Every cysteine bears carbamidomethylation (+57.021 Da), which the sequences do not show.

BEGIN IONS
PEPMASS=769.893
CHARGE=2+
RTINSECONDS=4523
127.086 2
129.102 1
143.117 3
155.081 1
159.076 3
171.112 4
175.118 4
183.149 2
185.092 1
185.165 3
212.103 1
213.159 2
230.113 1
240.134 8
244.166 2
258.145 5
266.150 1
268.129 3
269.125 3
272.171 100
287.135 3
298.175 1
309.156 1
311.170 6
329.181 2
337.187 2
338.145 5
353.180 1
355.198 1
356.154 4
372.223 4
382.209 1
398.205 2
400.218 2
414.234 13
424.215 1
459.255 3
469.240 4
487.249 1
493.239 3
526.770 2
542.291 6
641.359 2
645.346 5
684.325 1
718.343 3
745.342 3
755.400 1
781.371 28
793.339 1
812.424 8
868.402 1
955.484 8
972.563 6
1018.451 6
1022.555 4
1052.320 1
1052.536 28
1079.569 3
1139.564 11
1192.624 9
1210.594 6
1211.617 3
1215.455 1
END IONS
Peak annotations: 175.118 y1 +R, 272.171 y2 +P, 745.342 y7, 955.484 y9 +PL, 1052.536 y10 +P, 526.770 y10++, 1139.564 y11 +S, 1210.594 y12 +A, 171.112 b2 +GL, 258.145 b3 +S, 329.181 b4 +A, 400.218 b5 +A, 487.249 b6 +S, 240.134 b3-H2O, 311.170 b4-H2O, 382.209 b5-H2O, 469.240 b6-H2O, 143.117 a2, 372.223 a5, 459.255 a6, 159.076 int. SA, 185.092 int. SP, 212.103 int. SAA-H2O, 230.113 int. SAA, 353.180 int. ASPP
Shortlist:
#1 GLSAASPPLAETGDPR	0.99
Modified residues: none
Monoisotopic mass: 1537.7736 Da
Explained intensity: 59%
Neutral mass: 1537.771 Da
Order taken from the database: G1-L2, P8-L9, A10-D14

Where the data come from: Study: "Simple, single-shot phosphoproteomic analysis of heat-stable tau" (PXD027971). The study's record names Macaca mulatta and Rattus norvegicus. Conditions of this sample: material: dorsolateral prefrontal cortex; time: 7 years of age; age group: young; extract: heat-stable fraction, total lysate (unenriched). Digestion of the proteins employed trypsin. Instrument of acquisition: Q Exactive.